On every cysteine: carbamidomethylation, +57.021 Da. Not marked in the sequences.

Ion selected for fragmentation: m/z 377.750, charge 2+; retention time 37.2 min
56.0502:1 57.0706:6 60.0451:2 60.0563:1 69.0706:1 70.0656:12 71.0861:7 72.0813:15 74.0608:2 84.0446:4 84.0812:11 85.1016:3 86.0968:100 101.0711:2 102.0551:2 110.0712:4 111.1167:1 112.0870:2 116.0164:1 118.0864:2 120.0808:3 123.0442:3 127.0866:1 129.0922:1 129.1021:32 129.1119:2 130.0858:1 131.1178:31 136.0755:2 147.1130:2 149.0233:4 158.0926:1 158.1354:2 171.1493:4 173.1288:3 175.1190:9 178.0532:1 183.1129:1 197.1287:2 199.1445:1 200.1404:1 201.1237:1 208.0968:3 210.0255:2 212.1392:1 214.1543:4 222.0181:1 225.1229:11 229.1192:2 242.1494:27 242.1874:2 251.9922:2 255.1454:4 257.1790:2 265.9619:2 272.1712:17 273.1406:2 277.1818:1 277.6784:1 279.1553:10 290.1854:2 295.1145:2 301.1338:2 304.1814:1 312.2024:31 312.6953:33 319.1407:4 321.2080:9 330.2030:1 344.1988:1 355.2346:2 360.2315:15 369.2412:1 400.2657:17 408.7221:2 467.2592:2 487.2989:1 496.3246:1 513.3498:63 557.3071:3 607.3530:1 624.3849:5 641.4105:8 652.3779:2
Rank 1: LGAIPKR
Estimated confidence: less likely, 35%
Alternatives: something else [more likely than not, 65%]
Peaks accounted for: 86.0968 -> L/I immonium, 513.3498 -> y4+, 312.6953 -> y6-NH3++, 242.1494 -> b3+, 400.2657 -> y3+, 70.0656 -> P immonium, 84.0812 -> K-NH3 immonium, 321.2080 -> y6++, 175.1190 -> y1+, 641.4105 -> y6+, 624.3849 -> y6-NH3+, 214.1543 -> a3+, 112.0870 -> R-NH3 immonium, 355.2346 -> b4+, 129.1119 -> R immonium, 257.1790 -> y4++, 496.3246 -> y4-NH3+, 369.2412 -> precursor-NH3++, 158.0926 -> y1-NH3+

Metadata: Species in the dataset: Homo sapiens and Mus musculus. Enzyme: trypsin. The instrument in this experiment was Q Exactive.